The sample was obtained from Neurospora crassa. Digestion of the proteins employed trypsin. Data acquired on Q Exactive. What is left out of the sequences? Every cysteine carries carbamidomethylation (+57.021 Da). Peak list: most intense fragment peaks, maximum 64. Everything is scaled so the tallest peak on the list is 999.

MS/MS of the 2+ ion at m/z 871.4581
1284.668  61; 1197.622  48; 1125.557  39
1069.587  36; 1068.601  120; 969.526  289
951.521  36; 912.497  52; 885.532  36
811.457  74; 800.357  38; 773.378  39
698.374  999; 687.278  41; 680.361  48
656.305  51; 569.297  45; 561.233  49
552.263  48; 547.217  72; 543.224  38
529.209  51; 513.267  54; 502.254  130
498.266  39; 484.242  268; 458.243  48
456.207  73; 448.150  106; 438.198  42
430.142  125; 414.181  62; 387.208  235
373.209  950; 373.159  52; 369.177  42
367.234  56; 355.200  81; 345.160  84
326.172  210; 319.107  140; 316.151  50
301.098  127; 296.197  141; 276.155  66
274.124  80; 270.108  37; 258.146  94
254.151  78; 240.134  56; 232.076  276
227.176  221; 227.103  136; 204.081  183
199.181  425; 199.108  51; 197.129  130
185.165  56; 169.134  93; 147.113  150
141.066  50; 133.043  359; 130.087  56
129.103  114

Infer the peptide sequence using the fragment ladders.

The precursor m/z of 871.4581 at charge 2+ translates to a neutral mass of 1740.902 Da.

Take water plus a proton (19.018) as the start and read the y series from the C-terminus:
y1 147.113: +128.095 = K
y2 276.155: +129.042 = E
y3 373.209: +97.054 = P
y4 502.254: +129.045 = E
y6 698.374: +196.120 = a gap that fits P + V (order open)
y7 811.457: +113.083 = L/I
y8 912.497: +101.040 = T
y9 969.526: +57.029 = G
y10 1068.601: +99.075 = V
y12 1284.668: +216.067 = a gap that fits D + T, or E + S (order open)
Remainder from the last y ion to MH+: 457.24 = unidentified residues

b fragments, read from the N-terminus, starting with one proton (1.007):
b2 227.176: +226.169 = a gap consistent with L/I + L/I
b3 387.208: +160.032 = C(+57.02)
b4 458.243: +71.035 = A
b ion 773.378: +315.135 = a gap that fits E + W (order open)

From these steps alone: (226.169 Da)CA(216.067 Da)VGTL(196.120 Da)EPEK. Leu and Ile weigh the same, so both are written L.

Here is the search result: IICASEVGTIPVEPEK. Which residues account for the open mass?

226.169: II, 226.168 by calculation
216.067: SE, 216.075 by calculation
196.120: PV, 196.121 by calculation
Its calculated mass is 1740.897 Da, and the precursor gives 1740.902.

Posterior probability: 99%
Interpreted peaks: 147.113 y1+, 276.155 y2+, 373.209 y3+, 502.254 y4+, 698.374 y6+, 811.457 y7+, 912.497 y8+, 969.526 y9+, 1068.601 y10+, 1284.668 y12+, 227.176 b2+, 387.208 b3+, 458.243 b4+, 773.378 b7+, 129.103 y1-H2O+, 130.087 y1-NH3+, 258.146 y2-H2O+, 355.200 y3-H2O+, 484.242 y4-H2O+, 680.361 y6-H2O+, 951.521 y9-H2O+, 656.305 b6-H2O+, 199.181 a2+, 169.134 internal-PV-CO, 197.129 internal-PV, 199.108 internal-EP-CO, 204.081 internal-CA-CO, 227.103 internal-EP, 232.076 internal-CA, 274.124 internal-IC, 301.098 internal-CAS-H2O, 316.151 internal-SEV, 319.107 internal-CAS, 326.172 internal-PVE, 345.160 internal-ICA, 448.150 internal-CASE, 552.263 internal-PVEPE, 133.043 C(cam) immonium